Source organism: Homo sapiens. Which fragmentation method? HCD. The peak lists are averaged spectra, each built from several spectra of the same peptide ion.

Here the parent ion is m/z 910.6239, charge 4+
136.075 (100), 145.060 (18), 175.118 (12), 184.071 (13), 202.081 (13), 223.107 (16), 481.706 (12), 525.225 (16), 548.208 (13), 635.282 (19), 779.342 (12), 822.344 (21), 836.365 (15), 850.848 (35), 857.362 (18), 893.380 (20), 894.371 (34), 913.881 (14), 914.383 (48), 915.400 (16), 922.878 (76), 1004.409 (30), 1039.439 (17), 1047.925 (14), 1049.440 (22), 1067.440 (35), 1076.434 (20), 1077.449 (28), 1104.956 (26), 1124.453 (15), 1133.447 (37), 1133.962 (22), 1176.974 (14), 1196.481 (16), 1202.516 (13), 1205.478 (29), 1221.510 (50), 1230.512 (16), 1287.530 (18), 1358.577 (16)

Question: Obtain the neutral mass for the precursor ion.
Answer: Applying (m/z − 1.00728) × 4 yields 3638.466 Da.

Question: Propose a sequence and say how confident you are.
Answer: GGGRGSYGSGGSSYGSGGGSYGSGGGGGGHGSYGSGSSSGGYR
Confidence in the match: 99%
Not ruled out: none in contention

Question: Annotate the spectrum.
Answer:
m/z 136.075: Y immonium
m/z 145.060: int. GS
m/z 175.118: y1
m/z 184.071: int. GSG-H2O
m/z 202.081: int. GSG
m/z 481.706: b12-H2O++
m/z 525.225: b13-H2O++
m/z 635.282: b7
m/z 779.342: b9
m/z 822.344: y19++
m/z 836.365: b10
m/z 850.848: y20++
m/z 857.362: y9
m/z 893.380: b11
m/z 894.371: y21++
m/z 913.881: y22-H2O++
m/z 914.383: y10
m/z 915.400: y10 isotope
m/z 922.878: y22++
m/z 1004.409: y23++
m/z 1039.439: a13
m/z 1047.925: y24++
m/z 1049.440: b13-H2O
m/z 1067.440: b13
m/z 1076.434: y25++
m/z 1077.449: y11
m/z 1104.956: y26++
m/z 1124.453: y27-H2O++
m/z 1133.447: y27++
m/z 1133.962: y27++ isotope
m/z 1176.974: y28++
m/z 1196.481: y29-H2O++
m/z 1202.516: a14
m/z 1205.478: y29++
m/z 1221.510: y13
m/z 1230.512: b14
m/z 1287.530: b15
m/z 1358.577: y14

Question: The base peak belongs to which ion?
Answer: Assignment for m/z 136.075: Y immonium, i.e. the immonium ion of tyrosine.

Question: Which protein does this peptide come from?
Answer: Keratin, type II cytoskeletal 1 (KRT1, P04264), residues 546 to 588.

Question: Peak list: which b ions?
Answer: b7, b9, b10, b11, b13, b14 and b15.